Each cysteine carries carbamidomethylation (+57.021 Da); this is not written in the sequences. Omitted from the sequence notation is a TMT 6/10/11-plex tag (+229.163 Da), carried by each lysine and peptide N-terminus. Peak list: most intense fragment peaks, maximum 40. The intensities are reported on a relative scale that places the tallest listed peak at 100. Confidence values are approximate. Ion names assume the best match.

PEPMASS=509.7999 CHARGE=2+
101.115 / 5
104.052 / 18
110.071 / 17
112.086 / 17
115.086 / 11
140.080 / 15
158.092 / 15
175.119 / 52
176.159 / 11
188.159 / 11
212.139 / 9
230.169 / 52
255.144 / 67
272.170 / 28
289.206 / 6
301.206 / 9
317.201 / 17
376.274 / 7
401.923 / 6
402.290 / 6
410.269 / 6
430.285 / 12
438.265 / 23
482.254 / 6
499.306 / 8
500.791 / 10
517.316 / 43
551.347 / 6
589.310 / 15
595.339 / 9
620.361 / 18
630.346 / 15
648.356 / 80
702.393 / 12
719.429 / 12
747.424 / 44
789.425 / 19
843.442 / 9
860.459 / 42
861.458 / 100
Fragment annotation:
175.12: y1 +R
272.17: y2 +P
589.31: y5 +SMV
702.39: y6 +I
317.20: b1 +S
430.29: b2 +I
517.32: b3 +S
648.36: b4 +M
747.42: b5 +V
158.09: y1-17
255.14: y2-17
499.31: b3-18
630.35: b4-18
289.21: a1
402.29: a2
620.36: a4
719.43: a5
500.79: prec-18^2
104.05: imm M
112.09: imm R-17
230.17: tag ion
Candidate peptides:
1. SISMVPR | very high
Modified residues: only the fixed ones; Molecular formula: C41[13C]4H80N11[15N]O12S; Calculated mass: 1017.5844 Da; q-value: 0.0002; Protein match: Pre-mRNA-splicing factor RBM22 (NEMVEDRAFT_v1g914, A7SWC6); Position in protein: 261-267

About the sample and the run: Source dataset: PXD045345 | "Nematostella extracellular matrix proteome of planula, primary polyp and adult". Biological source: Nematostella vectensis. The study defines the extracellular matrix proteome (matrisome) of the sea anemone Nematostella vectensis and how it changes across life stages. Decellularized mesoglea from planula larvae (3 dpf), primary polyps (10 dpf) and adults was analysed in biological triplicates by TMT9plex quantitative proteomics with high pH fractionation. Digestion of the proteins employed trypsin. MS instrument: Q Exactive.